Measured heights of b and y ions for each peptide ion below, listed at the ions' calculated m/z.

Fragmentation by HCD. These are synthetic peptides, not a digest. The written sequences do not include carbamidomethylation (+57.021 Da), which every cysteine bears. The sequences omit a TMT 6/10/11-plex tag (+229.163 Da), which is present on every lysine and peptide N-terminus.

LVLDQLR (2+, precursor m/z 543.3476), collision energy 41
175.12 | 85 "y1+"
288.20 | 10 "y2+"
343.25 | 53 "b1+"
416.26 | 98 "y3+"
442.32 | 67 "b2+"
531.29 | 8 "y4+"
555.41 | 32 "b3+"
644.37 | 14 "y5+"
670.43 | 100 "b4+"
743.44 | 24 "y6+"
798.49 | 29 "b5+"

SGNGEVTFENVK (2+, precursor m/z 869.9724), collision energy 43
317.20 | 36 "b1+"
374.22 | 20 "b2+"
376.28 | 68 "y1+"
475.34 | 22 "y2+"
488.27 | 33 "b3+"
545.29 | 30 "b4+"
589.39 | 17 "y3+"
674.33 | 100 "b5+"
718.43 | 9 "y4+"
773.40 | 29 "b6+"
865.50 | 5 "y5+"
874.45 | 19 "b7+"
966.55 | 4 "y6+"
1021.52 | 7 "b8+"
1150.56 | 5 "b9+"
1264.60 | 4 "b10+"

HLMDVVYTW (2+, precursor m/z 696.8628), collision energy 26
205.10 | 17 "y1+"
306.14 | 39 "y2+"
363.69 | 8 "b4++"
413.23 | 39 "b5++"
462.76 | 37 "b6++"
469.21 | 6 "y3+"
544.29 | 10 "b7++"
594.82 | 11 "b8++"
611.35 | 4 "b3+"
726.38 | 18 "b4+"
825.45 | 48 "b5+"
924.52 | 100 "b6+"
1087.58 | 52 "b7+"
1188.63 | 10 "b8+"

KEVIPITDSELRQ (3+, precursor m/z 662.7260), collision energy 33
147.08 | 4 "y1+"
294.22 | 2 "b1++"
303.18 | 1 "y2+"
358.74 | 38 "b2++"
408.27 | 85 "b3++"
416.26 | 21 "y3+"
464.82 | 100 "b4++"
513.34 | 9 "b5++"
529.78 | 10 "y9++"
569.88 | 16 "b6++"
587.43 | 1 "b1+"
632.34 | 24 "y5+"
677.92 | 22 "b8++"
716.47 | 4 "b2+"
721.44 | 4 "b9++"
747.36 | 5 "y6+"
785.96 | 11 "b10++"
815.54 | 10 "b3+"
842.50 | 2 "b11++"
848.41 | 18 "y7+"
928.62 | 13 "b4+"
961.49 | 5 "y8+"
1058.55 | 46 "y9+"
1171.63 | 5 "y10+"
1270.70 | 1 "y11+"

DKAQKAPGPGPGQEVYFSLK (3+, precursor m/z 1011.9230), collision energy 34
345.20 | 36 "b1+"
376.28 | 100 "y1+"
451.28 | 4 "b4++"
489.36 | 32 "y2+"
576.39 | 62 "y3+"
629.91 | 95 "b5++"
665.43 | 86 "b6++"
698.89 | 8 "y10++"
702.46 | 18 "b2+"
713.95 | 8 "b7++"
723.46 | 52 "y4+"
742.46 | 45 "b8++"
773.49 | 14 "b3+"
775.92 | 20 "y12++"
804.44 | 5 "y13++"
852.96 | 34 "y14++"
886.52 | 64 "y5+"
896.54 | 9 "b12++"
901.55 | 32 "b4+"
960.57 | 19 "b13++"
985.59 | 26 "y6+"
1025.09 | 27 "b14++"
1074.62 | 13 "b15++"
1114.63 | 16 "y7+"
1156.15 | 9 "b16++"
1166.66 | 4 "y18++"
1229.69 | 5 "b17++"
1242.69 | 7 "y8+"
1258.81 | 24 "b5+"
1299.71 | 6 "y9+"
1329.85 | 34 "b6+"
1396.77 | 18 "y10+"
1453.79 | 8 "y11+"
1483.92 | 8 "b8+"
1550.84 | 15 "y12+"
1607.86 | 7 "y13+"
1637.99 | 5 "b10+"
1704.92 | 24 "y14+"

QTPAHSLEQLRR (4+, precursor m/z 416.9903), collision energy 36
175.12 | 49 "y1+"
272.17 | 4 "y6+++"
286.68 | 11 "y4++"
331.22 | 2 "y2+"
346.86 | 21 "y8+++"
351.21 | 5 "y5++"
358.23 | 54 "b1+"
370.54 | 1 "y9+++"
382.72 | 6 "b5++"
402.89 | 2 "y10+++"
407.75 | 17 "y6++"
426.23 | 6 "b6++"
444.30 | 1 "y3+"
451.26 | 94 "y7++"
459.28 | 100 "b2+"
497.61 | 1 "b11+++"
519.79 | 44 "y8++"
547.30 | 4 "b8++"
555.31 | 32 "y9++"
556.33 | 9 "b3+"
572.36 | 5 "y4+"
603.84 | 12 "y10++"
627.37 | 48 "b4+"
654.36 | 3 "y11++"
701.41 | 4 "y5+"
814.49 | 2 "y6+"
901.52 | 6 "y7+"

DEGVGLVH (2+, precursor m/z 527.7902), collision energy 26
156.08 | 82 "y1+"
255.15 | 16 "y2+"
345.20 | 2 "b1+"
425.25 | 2 "y4+"
474.24 | 2 "b2+"
531.26 | 2 "b3+"
630.33 | 6 "b4+"
687.35 | 23 "b5+"
710.38 | 1 "y7+"
800.44 | 66 "b6+"
899.50 | 100 "b7+"

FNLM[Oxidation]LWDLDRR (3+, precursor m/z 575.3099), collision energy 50
166.11 | 59 "y2++"
175.12 | 77 "y1+"
223.63 | 3 "y3++"
280.17 | 21 "y4++"
331.22 | 13 "y2+"
337.68 | 2 "y5++"
377.24 | 42 "b1+"
430.72 | 2 "y6++"
487.26 | 1 "y7++"
491.28 | 100 "b2+"
559.33 | 3 "y4+"
604.37 | 33 "b3+"
674.36 | 1 "y5+"
751.40 | 2 "b4+"

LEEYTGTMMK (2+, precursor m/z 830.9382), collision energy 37
343.25 | 81 "b1+"
376.28 | 92 "y1+"
472.30 | 89 "b2+"
507.32 | 47 "y2+"
601.34 | 100 "b3+"
638.36 | 33 "y3+"
739.40 | 16 "y4+"
764.40 | 53 "b4+"
796.43 | 46 "y5+"
865.45 | 28 "b5+"
897.47 | 40 "y6+"
922.47 | 23 "b6+"
1023.52 | 41 "b7+"
1060.54 | 28 "y7+"
1154.56 | 19 "b8+"
1189.58 | 14 "y8+"
1285.60 | 13 "b9+"
1318.62 | 20 "y9+"

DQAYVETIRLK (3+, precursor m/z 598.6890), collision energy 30
323.23 | 4 "y3++"
345.20 | 36 "b1+"
376.28 | 48 "y1+"
379.78 | 10 "y4++"
430.30 | 100 "y5++"
473.26 | 9 "b2+"
489.36 | 41 "y2+"
494.82 | 4 "y6++"
544.29 | 23 "b3+"
625.89 | 9 "y8++"
645.46 | 2 "y3+"
653.35 | 19 "b9++"
661.41 | 10 "y9++"
707.36 | 24 "b4+"
709.90 | 6 "b10++"
725.43 | 30 "y10++"
806.42 | 14 "b5+"
935.47 | 19 "b6+"
988.64 | 2 "y6+"
1036.51 | 6 "b7+"
1087.70 | 2 "y7+"
1149.60 | 1 "b8+"

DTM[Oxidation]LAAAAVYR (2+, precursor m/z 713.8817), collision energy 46
175.12 | 100 "y1+"
338.18 | 20 "y2+"
345.20 | 63 "b1+"
437.25 | 9 "y3+"
446.24 | 37 "b2+"
491.26 | 4 "y9++"
508.29 | 10 "y4+"
579.32 | 11 "y5+"
593.28 | 24 "b3+"
650.36 | 11 "y6+"
706.36 | 16 "b4+"
721.40 | 21 "y7+"
777.40 | 10 "b5+"
834.48 | 14 "y8+"
848.44 | 8 "b6+"
919.48 | 4 "b7+"
990.51 | 1 "b8+"

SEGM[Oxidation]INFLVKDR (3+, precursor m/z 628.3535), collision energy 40
175.12 | 100 "y1+"
290.15 | 7 "y2+"
317.20 | 18 "b1+"
324.21 | 3 "y3++"
373.74 | 5 "y4++"
430.28 | 6 "y5++"
446.24 | 20 "b2+"
503.27 | 37 "b3+"
503.82 | 8 "y6++"
560.84 | 9 "y7++"
617.38 | 15 "y8++"
647.40 | 13 "y3+"
650.30 | 22 "b4+"
746.47 | 20 "y4+"
763.39 | 6 "b5+"
797.46 | 2 "b10++"
854.97 | 3 "b11++"
859.56 | 18 "y5+"
877.43 | 6 "b6+"
1006.62 | 14 "y6+"
1024.50 | 2 "b7+"
1120.67 | 19 "y7+"
1233.75 | 6 "y8+"

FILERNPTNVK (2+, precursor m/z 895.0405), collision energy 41
376.28 | 100 "y1+"
377.24 | 87 "b1+"
475.34 | 23 "y2+"
490.32 | 80 "b2+"
501.80 | 6 "b6++"
529.32 | 19 "y7++"
589.39 | 25 "y3+"
600.85 | 3 "b8++"
603.41 | 45 "b3+"
650.38 | 4 "y9++"
657.87 | 16 "b9++"
690.43 | 10 "y4+"
706.92 | 4 "y10++"
732.45 | 45 "b4+"
888.55 | 26 "b5+"
901.53 | 24 "y6+"
1002.59 | 25 "b6+"
1057.63 | 13 "y7+"
1186.67 | 8 "y8+"
1299.76 | 12 "y9+"
1314.74 | 15 "b9+"
1412.84 | 9 "y10+"
1413.81 | 9 "b10+"